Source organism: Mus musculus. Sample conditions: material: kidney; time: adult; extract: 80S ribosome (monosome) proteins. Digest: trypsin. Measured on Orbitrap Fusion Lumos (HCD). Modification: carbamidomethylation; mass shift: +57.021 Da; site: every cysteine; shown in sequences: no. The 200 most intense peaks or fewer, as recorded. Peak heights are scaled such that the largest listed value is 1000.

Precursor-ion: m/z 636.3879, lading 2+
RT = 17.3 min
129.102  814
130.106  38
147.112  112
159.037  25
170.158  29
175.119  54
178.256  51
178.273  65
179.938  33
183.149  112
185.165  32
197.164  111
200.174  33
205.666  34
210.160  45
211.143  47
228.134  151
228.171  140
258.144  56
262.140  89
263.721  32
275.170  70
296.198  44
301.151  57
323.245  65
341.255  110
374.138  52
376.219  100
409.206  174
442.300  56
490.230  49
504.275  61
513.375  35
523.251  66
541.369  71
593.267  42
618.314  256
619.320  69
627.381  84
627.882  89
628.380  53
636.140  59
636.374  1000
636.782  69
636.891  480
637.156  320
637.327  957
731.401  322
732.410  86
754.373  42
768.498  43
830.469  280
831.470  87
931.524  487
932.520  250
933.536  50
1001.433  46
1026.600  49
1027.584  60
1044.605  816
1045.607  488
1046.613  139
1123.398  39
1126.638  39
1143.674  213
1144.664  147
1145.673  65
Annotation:
129.102 → y1-18
731.401 → y6
830.469 → y7
618.314 → y5
147.112 → y1
341.255 → int KVI
262.140 → y2
627.882 → p-18(2+) isotope
831.470 → y7 isotope
732.410 → y6 isotope
627.381 → p-18(2+)
541.369 → b5
619.320 → y5 isotope
1027.584 → y9-18
301.151 → y5-17(2+)
442.300 → b4
628.380 → p-18(2+) 2nd isotope
296.198 → b3-18
130.106 → y1-18 isotope
513.375 → a5
Top candidate: LISKVIK[Carbamyl]NADK
P(correct): 0.80
Neutral mass: 1270.761 Da